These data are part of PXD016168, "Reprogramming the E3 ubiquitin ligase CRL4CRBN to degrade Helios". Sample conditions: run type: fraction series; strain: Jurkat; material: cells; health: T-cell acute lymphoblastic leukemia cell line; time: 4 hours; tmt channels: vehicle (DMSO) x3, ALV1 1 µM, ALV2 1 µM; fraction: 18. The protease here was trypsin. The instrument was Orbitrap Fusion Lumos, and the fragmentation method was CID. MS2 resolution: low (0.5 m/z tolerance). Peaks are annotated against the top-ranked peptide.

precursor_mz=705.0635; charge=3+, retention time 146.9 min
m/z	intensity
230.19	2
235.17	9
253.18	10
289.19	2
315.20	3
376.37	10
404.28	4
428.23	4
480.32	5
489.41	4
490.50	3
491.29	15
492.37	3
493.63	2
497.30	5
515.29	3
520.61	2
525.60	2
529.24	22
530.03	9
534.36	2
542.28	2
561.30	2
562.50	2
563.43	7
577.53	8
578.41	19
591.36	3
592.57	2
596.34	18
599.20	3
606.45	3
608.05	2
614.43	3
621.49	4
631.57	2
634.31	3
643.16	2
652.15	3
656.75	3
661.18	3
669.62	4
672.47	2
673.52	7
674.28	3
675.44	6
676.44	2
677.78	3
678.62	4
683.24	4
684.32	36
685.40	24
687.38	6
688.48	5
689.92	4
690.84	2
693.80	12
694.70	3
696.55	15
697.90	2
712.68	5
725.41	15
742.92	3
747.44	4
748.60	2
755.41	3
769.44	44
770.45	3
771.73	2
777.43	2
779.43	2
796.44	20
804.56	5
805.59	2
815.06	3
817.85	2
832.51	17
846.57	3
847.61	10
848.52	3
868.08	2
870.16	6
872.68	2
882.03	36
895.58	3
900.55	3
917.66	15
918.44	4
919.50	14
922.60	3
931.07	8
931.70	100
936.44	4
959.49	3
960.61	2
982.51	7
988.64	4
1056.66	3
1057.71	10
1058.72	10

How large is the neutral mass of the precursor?
2112.169 Da, from (m/z − 1.00728) × 3.

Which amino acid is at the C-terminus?
Histidine, i.e. H.

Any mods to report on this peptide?
Yes, it carries a TMT 6/10/11-plex tag on the N-terminus.

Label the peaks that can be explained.
y2-H2O 235.17, y2 253.18, y10++ or b8++ 529.24, b11++ 684.32, y7 747.44, y7 isotope 748.60, y9 959.49, y9 isotope 960.61, y10 1056.66, b8 1057.71

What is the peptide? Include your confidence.
(tmt)-RVPLGFSAPPDGLPQVPH (confidence 98%)

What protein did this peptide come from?
Elongation factor-like GTPase 1 (EFL1, Q7Z2Z2), residues 537 to 554.

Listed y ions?
y2, y7, y9 and y10.

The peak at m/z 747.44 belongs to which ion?
m/z 747.44 is due to y7, that is, the last 7 residues (GLPQVPH), charge 1+.